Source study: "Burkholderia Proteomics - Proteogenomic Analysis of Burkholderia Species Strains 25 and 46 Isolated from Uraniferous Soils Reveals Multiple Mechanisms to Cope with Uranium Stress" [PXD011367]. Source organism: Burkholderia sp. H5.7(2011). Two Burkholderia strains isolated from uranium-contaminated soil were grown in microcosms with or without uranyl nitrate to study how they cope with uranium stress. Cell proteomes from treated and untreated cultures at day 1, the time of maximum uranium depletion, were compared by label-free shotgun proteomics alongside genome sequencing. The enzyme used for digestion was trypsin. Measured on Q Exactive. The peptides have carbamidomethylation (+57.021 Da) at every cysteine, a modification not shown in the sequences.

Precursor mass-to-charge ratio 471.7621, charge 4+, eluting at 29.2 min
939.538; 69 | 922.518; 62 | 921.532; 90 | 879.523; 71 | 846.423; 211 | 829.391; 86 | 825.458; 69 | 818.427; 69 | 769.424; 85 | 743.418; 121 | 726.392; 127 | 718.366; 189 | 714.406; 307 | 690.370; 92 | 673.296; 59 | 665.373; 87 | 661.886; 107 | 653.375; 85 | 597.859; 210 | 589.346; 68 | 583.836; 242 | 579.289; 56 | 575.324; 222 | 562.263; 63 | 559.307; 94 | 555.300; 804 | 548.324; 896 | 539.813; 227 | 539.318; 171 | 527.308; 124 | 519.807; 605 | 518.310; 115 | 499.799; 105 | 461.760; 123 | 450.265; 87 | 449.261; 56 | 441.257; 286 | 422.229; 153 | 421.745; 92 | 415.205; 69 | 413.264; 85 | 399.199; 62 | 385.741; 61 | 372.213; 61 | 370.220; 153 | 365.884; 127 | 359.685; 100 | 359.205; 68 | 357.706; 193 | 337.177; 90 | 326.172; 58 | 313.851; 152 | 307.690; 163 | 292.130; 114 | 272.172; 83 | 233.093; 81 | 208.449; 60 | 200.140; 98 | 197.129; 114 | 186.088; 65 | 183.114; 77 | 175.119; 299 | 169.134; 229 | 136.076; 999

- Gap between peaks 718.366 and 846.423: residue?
  The two peaks differ by 128.057; this matches glutamine (Q), residue mass 128.059.

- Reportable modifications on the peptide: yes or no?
  No, none to report.

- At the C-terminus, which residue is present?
  It is arginine (R).

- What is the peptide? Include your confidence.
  {"RVGGANYQVPVEVRPSR": "very high, 99%"}

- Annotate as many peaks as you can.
  136.076 (Imm-Y); 555.300 (b6); 519.807 (y9^2+); 175.119 (y1); 441.257 (b5); 583.836 (y10^2+); 169.134 (int(VP-CO)); 575.324 (y10-NH3^2+); 846.423 (b8); 718.366 (b7); 307.690 (y5^2+); 370.220 (b4); 313.851 (y8^3+); 726.392 (y6-NH3); 527.308 (a6); 461.760 (y8-NH3^2+); 743.418 (y6); 197.129 (int(VP)); 292.130 (int(YQ)); 359.685 (b7^2+); 690.370 (a7); 421.745 (y7^2+); 921.532 (y8-H2O); 665.373 (y11^2+); 829.391 (b8-NH3); 413.264 (a5); 825.458 (y7-NH3); 415.205 (b8-NH3^2+); 939.538 (y8); 818.427 (a8); 359.205 (y3); 186.088 (int(AN)); 922.518 (y8-NH3); 372.213 (y6^2+); 326.172 (int(PVE))

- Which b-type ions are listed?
  b4, b5, b6, b7 and b8.